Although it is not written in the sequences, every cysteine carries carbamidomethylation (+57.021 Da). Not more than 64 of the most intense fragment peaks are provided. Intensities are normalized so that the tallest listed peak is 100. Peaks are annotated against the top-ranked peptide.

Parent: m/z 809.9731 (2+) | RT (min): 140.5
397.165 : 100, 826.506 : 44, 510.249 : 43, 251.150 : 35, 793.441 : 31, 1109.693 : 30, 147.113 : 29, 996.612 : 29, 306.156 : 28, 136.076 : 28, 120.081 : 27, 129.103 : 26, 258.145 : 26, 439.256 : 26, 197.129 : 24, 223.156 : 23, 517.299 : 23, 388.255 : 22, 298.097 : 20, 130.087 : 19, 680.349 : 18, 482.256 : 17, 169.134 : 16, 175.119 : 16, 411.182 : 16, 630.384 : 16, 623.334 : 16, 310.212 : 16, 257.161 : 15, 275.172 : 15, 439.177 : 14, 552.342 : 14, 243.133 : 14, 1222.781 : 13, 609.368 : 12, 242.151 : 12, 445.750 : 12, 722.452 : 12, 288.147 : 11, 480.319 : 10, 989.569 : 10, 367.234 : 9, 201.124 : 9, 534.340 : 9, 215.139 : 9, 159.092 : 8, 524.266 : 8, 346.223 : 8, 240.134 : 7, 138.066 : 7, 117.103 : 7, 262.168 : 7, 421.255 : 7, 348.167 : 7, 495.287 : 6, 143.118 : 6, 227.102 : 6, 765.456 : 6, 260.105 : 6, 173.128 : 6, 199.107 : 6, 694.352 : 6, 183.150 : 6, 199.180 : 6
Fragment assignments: 147.11 y1, 275.17 y2, 388.26 y3, 517.30 y4, 630.38 y5, 826.51 y7, 996.61 y9, 1109.69 y10, 1222.78 y11, 260.11 b2, 397.17 b3, 510.25 b4, 623.33 b5, 680.35 b6, 793.44 b7, 445.75 b8^2+, 989.57 b9, 495.29 b9^2+, 129.10 y1-18, 130.09 y1-17, 257.16 y2-18, 258.15 y2-17, 482.26 a4, 169.13 internal-PV-28, 197.13 internal-PV, 215.14 internal-IE-28, 223.16 internal-HL-28, 242.15 internal-LQ, 243.13 internal-IE, 251.15 internal-HL, 298.10 internal-CH, 310.21 internal-LPV, 367.23 internal-GLPV, 411.18 internal-CHL, 421.26 internal-HLLG, 439.26 internal-PVIE, 524.27 internal-CHLL, 552.34 internal-PVIEL
Peptide call: VCHLLGLPVIELQK (secure)
Modifications: only the fixed ones
Calculated monoisotopic mass: 1617.9276 Da
Error: +2.5 ppm
Intensity explained: 75%
Organism: Caenorhabditis elegans
Measured neutral mass: 1617.932 Da
Residues whose order the peaks leave open: V1-C2

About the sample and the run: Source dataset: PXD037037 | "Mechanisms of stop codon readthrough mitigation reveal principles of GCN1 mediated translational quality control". The study's record names Caenorhabditis elegans and Homo sapiens. The proteins had been digested by trypsin. Instrument = Q Exactive HF; fragmentation = HCD.